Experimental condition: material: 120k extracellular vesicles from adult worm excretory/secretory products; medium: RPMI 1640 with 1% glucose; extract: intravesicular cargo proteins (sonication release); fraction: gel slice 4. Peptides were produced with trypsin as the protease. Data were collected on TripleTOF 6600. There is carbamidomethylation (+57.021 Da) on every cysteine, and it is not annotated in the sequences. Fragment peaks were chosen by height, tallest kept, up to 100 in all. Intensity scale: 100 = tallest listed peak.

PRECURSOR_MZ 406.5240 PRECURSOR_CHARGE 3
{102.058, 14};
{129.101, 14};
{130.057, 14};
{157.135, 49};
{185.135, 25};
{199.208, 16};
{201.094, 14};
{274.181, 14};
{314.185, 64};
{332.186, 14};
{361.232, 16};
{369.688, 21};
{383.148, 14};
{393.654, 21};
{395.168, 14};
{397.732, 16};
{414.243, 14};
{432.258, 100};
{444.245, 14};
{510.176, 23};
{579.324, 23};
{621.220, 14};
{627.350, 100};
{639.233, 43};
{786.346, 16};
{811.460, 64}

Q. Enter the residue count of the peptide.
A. The peptide is 10 residues long.

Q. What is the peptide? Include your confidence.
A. EHQDEFASVR (prob. 0.99)

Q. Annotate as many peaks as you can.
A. 274.181 y2, 432.258 y4, 579.324 y5, 395.168 b3, 510.176 b4, 639.233 b5, 393.654 b6++, 414.243 y4-H2O, 621.220 b5-H2O, 102.058 a1

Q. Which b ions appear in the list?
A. b3, b4, b5 and b6.

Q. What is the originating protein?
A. UTP--glucose-1-phosphate uridylyltransferase (T265_09173, A0A075A5U2), residues 311 to 320.

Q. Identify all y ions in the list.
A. y2, y4 and y5.

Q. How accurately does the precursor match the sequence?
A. We calculate m/z 406.5230, so the error is +2.4 ppm.